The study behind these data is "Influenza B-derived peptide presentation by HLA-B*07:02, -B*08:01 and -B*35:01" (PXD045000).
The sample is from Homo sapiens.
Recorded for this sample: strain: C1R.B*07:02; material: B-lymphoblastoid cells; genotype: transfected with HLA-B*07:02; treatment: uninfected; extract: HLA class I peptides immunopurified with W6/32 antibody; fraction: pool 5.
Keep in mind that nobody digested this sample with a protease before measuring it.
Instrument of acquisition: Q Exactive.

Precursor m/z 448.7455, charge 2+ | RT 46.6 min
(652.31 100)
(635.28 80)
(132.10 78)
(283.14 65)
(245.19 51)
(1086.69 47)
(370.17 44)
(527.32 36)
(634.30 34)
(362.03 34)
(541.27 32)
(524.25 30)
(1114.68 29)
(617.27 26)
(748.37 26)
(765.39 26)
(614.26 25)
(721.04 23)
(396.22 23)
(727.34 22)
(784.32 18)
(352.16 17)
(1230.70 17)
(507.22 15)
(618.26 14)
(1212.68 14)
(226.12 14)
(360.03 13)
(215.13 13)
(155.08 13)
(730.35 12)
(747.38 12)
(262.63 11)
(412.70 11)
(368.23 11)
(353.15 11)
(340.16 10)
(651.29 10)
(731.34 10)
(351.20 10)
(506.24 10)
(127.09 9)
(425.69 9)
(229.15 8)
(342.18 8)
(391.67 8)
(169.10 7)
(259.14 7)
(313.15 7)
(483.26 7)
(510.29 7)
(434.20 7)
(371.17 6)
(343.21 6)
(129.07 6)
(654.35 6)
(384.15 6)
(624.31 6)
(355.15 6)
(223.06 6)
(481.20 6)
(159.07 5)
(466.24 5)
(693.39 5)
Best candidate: GPQSPGQLL
Certainty: firm, 98%
Other possibilities: nothing close
PTMs: none
Calculated monoisotopic mass: 895.4763 Da
Error: +0.1 ppm
Explained intensity: 58%
Bond coverage: 6 of 8
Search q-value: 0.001
From protein: WD repeat-containing protein 53 (WDR53, Q7Z5U6)
Measured neutral mass: 895.476 Da
Assigned peaks: a2 127.09, y1 132.10, b2 155.08, internal PQ 226.12, y2 245.19, b3 283.14, internal PQS 313.15, a4 342.18, b4-H2O 352.16, b4-NH3 353.15, b4 370.17, internal PGQL 396.22, b6-H2O 506.24, b6-NH3 507.22, y5-NH3 510.29, b6 524.25, y5 527.32, a7 624.31, b7-H2O 634.30, b7-NH3 635.28, b7 652.31, b8-H2O 747.38, b8-NH3 748.37, b8 765.39